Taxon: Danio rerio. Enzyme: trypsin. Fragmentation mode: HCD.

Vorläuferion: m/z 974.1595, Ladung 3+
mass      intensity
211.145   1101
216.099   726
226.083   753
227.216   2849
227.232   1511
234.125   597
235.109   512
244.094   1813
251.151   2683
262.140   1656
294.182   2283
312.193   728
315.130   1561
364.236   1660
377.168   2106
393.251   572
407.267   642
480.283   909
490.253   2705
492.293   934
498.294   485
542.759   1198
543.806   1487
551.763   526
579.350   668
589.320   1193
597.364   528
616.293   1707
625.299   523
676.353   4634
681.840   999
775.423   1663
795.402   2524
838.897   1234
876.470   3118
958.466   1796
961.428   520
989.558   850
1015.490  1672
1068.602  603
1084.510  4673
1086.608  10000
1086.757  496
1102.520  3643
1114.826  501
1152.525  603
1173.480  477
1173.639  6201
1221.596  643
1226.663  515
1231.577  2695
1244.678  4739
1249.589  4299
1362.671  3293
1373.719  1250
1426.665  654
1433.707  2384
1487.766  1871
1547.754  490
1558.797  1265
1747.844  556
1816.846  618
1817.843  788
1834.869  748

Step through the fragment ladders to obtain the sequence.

The 3+ precursor at m/z 974.1595 corresponds to a neutral mass of 2919.457 Da.

y fragments, read from the C-terminus, starting with one water and one proton (19.018):
y2 262.140: +243.122 = maybe D + K, or R + S; order not shown
y3 377.168: +115.028 = D
y4 490.253: +113.085 = L/I
y5 589.320: +99.067 = V
y6 676.353: +87.033 = S
y7 775.423: +99.070 = V
y8 876.470: +101.047 = T
y9 989.558: +113.088 = L/I
y10 1086.608: +97.050 = P
y11 1173.639: +87.031 = S
y12 1244.678: +71.039 = A
y13 1373.719: +129.041 = E
y14 1487.766: +114.047 = N
y15 1558.797: +71.031 = A
Gap between the last y ion and the whole peptide (MH+): 1361.67 = an unresolved gap

The b-ion series, read from the N-terminus, with a start of 1.007 (one proton):
b2 251.151: +250.144 = maybe H + L/I; order not shown
b3 364.236: +113.085 = L/I
b4 492.293: +128.057 = Q
b(n) 795.402: +303.109 = an unresolved gap
b(n) 958.466: +163.064 = Y
b(n) 1015.490: +57.024 = G
b(n) 1102.520: +87.030 = S
b(n) 1249.589: +147.069 = F
b(n) 1362.671: +113.082 = L/I
b(n) 1433.707: +71.036 = A
b(n) 1547.754: +114.047 = N
b(n) 1747.844: +200.090 = maybe A + E; order not shown
b(n) 1834.869: +87.025 = S

Reading, N- to C-terminus: [250.144]LQ[303.109]YGSFLANEASPLTVSVLD[243.122] (unresolved stretches are given as masses). Any L could be I.

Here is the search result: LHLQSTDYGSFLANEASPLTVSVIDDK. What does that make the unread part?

250.144 Da is LH, whose residues add up to 250.143.
303.109 Da is STD, whose residues add up to 303.107.
243.122 Da is DK, whose residues add up to 243.122.
The peptide's calculated mass is 2919.450 Da.

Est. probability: 99%
Ion assignments:
- 211.145: internal PL
- 216.099: internal QS
- 226.083: internal NE-H2O
- 235.109: internal SF
- 244.094: internal NE
- 251.151: b2
- 262.140: y2
- 294.182: internal PLT-H2O
- 312.193: internal PLT
- 315.130: internal ANE
- 364.236: b3
- 377.168: y3
- 490.253: y4
- 492.293: b4
- 498.294: internal PLTVS
- 542.759: b10-H2O++
- 543.806: y10++
- 551.763: b10++
- 589.320: y5
- 597.364: internal PLTVSV
- 616.293: b11-H2O++
- 625.299: b11++
- 676.353: y6
- 681.840: b12++
- 775.423: y7
- 795.402: b7
- 838.897: b15++
- 876.470: y8
- 958.466: b8
- 989.558: y9
- 1015.490: b9
- 1068.602: y10-H2O
- 1084.510: b10-H2O
- 1086.608: y10
- 1102.520: b10
- 1173.639: y11
- 1221.596: a11
- 1226.663: y12-H2O
- 1231.577: b11-H2O
- 1244.678: y12
- 1249.589: b11
- 1362.671: b12
- 1373.719: y13
- 1433.707: b13
- 1487.766: y14
- 1547.754: b14
- 1558.797: y15
- 1747.844: b16
- 1816.846: b17-H2O
- 1817.843: b17-NH3
- 1834.869: b17